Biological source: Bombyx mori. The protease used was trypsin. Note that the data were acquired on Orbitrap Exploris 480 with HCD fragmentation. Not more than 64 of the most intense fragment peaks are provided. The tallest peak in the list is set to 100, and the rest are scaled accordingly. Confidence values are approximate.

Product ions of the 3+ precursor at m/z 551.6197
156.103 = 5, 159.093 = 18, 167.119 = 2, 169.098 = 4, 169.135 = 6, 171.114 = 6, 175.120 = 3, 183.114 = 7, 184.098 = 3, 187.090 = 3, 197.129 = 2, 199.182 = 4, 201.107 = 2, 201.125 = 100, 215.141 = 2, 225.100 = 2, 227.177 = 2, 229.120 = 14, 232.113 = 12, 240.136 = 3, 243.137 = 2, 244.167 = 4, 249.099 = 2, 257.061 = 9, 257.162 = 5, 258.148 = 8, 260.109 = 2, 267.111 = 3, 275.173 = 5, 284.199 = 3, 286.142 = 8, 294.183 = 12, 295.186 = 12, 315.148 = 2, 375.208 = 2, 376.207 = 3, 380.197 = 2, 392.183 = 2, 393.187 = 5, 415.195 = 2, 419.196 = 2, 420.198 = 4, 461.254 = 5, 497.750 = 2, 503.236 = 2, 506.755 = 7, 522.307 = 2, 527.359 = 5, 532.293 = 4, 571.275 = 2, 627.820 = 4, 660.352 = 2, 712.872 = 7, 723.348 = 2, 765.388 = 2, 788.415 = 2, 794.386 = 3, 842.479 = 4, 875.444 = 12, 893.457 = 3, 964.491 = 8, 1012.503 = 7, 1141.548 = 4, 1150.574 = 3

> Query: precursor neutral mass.
The expression (m/z − 1.00728) × 3 evaluates to 1651.837 Da.

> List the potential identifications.
DLGILEHSQQAWQK
Probability: 0.99
Lower-ranked matches: none

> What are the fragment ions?
201.125 a2
159.093 immonium W
229.120 b2
875.444 y7
258.148 a3
286.142 b3
1012.503 y8
712.872 y12^2+
506.755 y8^2+
171.114 internal LG
257.162 y2-18
275.173 y2
461.254 y3
627.820 y10^2+
199.182 internal IL-28
532.293 y4
1141.548 y9
284.199 internal LGI
267.111 internal EH
497.750 y8-18^2+
380.197 internal LEH
315.148 internal WQ
788.415 y6
660.352 y5
225.100 internal HS
249.099 internal EH-18
243.137 internal LE
415.195 internal SQQA
227.177 internal IL
571.275 y9^2+
215.141 internal LE-28

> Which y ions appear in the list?
y2, y3, y4, y5, y6, y7, y8, y9, y10 and y12.

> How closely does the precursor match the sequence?
Compared with the calculated m/z (551.6179), the error amounts to +3.3 ppm.

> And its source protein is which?
Transmembrane protein 214 (A0A8R1WLS5), residues 499 to 512 (not unique: other genes encoding it, 1).

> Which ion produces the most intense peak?
m/z 201.125 is assigned as a2, that is, the first 2 residues (DL), charge 1+, minus CO.